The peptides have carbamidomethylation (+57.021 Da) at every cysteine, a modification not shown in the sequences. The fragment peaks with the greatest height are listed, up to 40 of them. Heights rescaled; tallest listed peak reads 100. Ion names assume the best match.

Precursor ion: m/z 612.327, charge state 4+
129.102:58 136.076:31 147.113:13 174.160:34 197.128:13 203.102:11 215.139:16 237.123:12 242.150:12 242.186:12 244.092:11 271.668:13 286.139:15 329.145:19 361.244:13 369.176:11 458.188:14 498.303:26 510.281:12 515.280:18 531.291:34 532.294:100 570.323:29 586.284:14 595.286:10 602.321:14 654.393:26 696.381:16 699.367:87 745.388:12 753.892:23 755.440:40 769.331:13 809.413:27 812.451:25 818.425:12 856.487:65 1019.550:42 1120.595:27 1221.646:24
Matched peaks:
147.113 y_1+
361.244 y_3+
498.303 y_4+
654.393 y_6+
755.440 y_7+
856.487 y_8+
1019.550 y_9+
510.281 y_9++
1120.595 y_10+
1221.646 y_11+
696.381 y_13++
753.892 y_14++
242.186 b_2+
570.323 b_6+
699.367 b_7+
812.451 b_8+
129.102 y_1-H2O+
602.321 y_11-H2O++
809.413 y_15-NH3++
197.128 int. LT-H2O
203.102 int. TT
215.139 int. LT
242.150 int. LQ
244.092 int. QD
286.139 int. GVE
329.145 int. DGGV
136.076 imm Y
Likeliest peptide: LKDGGVELQDGLTTYTTGVHTLK (near certain)
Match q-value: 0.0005; Neutral mass: 2445.279 Da; Order taken from the database: L1-K2, D3-V6, G11-L12, G18-V19, T21-L22

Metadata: Recorded for this sample: organism: Lactiplantibacillus plantarum; strain: PCM 2675; material: extracellular vesicles; medium: MRS agar. Protease: trypsin. Mass spectrometer: Q Exactive HF.